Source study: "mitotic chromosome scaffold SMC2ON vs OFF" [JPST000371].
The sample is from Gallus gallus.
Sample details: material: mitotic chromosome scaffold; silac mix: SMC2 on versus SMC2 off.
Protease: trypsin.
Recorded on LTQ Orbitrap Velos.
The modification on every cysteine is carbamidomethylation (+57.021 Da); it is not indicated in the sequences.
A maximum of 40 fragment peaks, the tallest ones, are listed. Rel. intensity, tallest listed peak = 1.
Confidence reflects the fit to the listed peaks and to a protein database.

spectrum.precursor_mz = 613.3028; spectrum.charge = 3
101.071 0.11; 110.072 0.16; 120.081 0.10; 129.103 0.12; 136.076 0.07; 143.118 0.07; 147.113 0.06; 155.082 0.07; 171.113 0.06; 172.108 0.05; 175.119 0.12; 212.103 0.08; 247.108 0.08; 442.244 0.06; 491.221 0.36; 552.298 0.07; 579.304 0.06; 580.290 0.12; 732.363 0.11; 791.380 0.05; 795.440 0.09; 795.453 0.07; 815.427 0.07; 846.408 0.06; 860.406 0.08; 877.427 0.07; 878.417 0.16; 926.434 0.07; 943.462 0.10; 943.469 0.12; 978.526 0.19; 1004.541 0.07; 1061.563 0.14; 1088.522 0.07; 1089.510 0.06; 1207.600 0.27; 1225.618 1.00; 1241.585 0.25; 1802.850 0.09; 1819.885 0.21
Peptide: QAFLHPGGSPNQLSNDR
Estimated confidence: very likely, 90%
PTMs: none | Formula: C78H120N26O26 | Precursor mass error: -0.1 ppm | Explained intensity: 44% | Bonds covered: 6 of 16 | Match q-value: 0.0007 | Stretches of unproven order: Q1-H5, P6-S9, Q12-L13, S14-D16
Peak identities:
y1 175.12
y4 491.22
y6 732.36
y7 846.41
y8 943.46
y12 1241.59
y8-NH3 926.43
b4-H2O 442.24
b5-H2O 579.30
b5-NH3 580.29
b8-NH3 791.38
b9-H2O 877.43
b9-NH3 878.42
b11-H2O 1088.52
b11-NH3 1089.51
a1 101.07
a2 172.11
int. PG 155.08
int. PN 212.10
H immonium 110.07
F immonium 120.08